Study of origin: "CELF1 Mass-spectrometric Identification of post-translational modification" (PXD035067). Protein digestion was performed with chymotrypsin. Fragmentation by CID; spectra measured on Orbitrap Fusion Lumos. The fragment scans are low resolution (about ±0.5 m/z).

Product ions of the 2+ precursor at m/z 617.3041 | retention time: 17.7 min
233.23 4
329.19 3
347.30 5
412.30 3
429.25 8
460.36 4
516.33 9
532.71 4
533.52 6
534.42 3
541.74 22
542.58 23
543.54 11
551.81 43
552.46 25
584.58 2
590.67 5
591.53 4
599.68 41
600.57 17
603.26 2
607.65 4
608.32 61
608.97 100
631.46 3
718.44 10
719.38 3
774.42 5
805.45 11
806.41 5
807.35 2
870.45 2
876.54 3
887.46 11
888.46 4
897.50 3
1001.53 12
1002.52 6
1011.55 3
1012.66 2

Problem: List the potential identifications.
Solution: QQTASSGNLNTL (99%)

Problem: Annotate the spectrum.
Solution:
233.23 y2
347.30 y3
460.36 y4
631.46 y6
718.44 y7
805.45 y8
876.54 y9
429.25 b4
516.33 b5
603.26 b6
774.42 b8
887.46 b9
1001.53 b10
329.19 y3-H2O
412.30 b4-NH3
870.45 b9-NH3
608.32 prec-H2O^2
719.38 y7 isotope
806.41 y8 isotope
888.46 b9 isotope
1002.52 b10 isotope

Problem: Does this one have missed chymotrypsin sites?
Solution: Cleavage did not occur after L9; the total is 1.

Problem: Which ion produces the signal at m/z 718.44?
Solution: What appears at m/z 718.44 is y7, namely the last 7 residues (SGNLNTL), charge 1+.

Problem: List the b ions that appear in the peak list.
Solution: b4, b5, b6, b8, b9 and b10.